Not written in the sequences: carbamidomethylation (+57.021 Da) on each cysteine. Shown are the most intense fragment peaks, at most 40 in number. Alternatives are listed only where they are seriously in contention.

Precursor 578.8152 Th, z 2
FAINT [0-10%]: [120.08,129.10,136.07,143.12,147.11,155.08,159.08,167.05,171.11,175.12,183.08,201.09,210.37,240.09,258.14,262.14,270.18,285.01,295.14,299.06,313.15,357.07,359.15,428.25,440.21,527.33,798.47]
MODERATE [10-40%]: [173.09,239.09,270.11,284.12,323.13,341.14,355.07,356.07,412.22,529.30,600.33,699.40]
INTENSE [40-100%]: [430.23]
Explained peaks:
147.11 y1 +K
262.14 y2 +D
430.23 y4 +PA
529.30 y5 +V
600.33 y6 +A
699.40 y7 +V
798.47 y8 +V
201.09 b2 +EA
359.15 b4 +SA
129.10 y1-18
412.22 y4-18
183.08 b2-18
270.11 b3-18
341.14 b4-18
440.21 b5-18
173.09 a2
143.12 int. AV-28
159.08 int. AS
171.11 int. AV
258.14 int. SAV
270.18 int. AVV
284.12 int. PAD
Candidates:
  EASAVVAVPADK - 99%
PTMs: none | Chemical formula: C50H85N13O18 | Precursor error: +2.0 ppm | Matched intensity: 69% | Precursor neutral mass: 1155.616 Da | Residues the ladder does not order: E1-A2, S3-A4, P9-A10

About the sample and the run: Digestion: trypsin. Instrument used: Q Exactive HF-X.